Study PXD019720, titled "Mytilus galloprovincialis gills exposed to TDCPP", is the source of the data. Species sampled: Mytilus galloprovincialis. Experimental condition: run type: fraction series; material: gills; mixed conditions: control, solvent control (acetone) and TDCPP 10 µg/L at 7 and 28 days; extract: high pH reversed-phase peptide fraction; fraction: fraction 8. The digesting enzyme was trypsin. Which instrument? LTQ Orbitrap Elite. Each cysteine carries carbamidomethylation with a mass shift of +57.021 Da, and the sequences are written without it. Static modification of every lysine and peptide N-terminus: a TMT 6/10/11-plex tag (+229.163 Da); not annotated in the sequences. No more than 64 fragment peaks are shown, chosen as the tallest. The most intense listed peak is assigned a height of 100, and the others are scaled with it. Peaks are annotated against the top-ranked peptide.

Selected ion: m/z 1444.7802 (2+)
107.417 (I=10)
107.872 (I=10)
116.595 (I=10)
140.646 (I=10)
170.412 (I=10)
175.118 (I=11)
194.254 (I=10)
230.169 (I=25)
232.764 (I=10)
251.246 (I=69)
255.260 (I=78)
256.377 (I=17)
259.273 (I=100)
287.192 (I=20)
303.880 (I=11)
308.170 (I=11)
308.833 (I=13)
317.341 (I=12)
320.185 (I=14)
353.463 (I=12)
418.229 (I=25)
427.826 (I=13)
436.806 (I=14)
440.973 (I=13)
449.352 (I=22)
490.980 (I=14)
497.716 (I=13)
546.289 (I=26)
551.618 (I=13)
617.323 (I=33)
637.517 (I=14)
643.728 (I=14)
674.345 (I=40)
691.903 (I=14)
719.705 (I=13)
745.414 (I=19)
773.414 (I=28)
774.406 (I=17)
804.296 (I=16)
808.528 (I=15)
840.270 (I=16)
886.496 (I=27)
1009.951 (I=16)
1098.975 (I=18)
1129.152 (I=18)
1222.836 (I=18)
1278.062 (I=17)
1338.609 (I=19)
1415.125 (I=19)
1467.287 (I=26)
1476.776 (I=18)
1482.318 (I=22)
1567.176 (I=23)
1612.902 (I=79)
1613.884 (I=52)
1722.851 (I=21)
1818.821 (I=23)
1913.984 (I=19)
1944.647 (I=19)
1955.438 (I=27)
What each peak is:
* 175.118 = y1
* 230.169 = intact tag
* 287.192 = b1
* 418.229 = b2
* 546.289 = b4
* 617.323 = b5
* 674.345 = b6
* 745.414 = a7
* 773.414 = b7
* 886.496 = b8
* 1612.902 = y10
* 1913.984 = y13-H2O
Proposed peptides:
#1 GMAGAGVLAGFDKFQELYITWR [0.90]
Modifications: only the fixed ones
Chemical formula: C129[13C]8H208N30[15N]2O34S
Monoisotopic mass: 2887.5461 Da
Precursor mass error: -0.1 ppm
Bond coverage: 9 of 21
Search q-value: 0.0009
Protein match: ADP/ATP translocase (MGAL_10B012675, A0A8B6GV47)
Protein's organism: Mytilus galloprovincialis
Residues the ladder does not order: A3-G4, A9-D12, K13-W21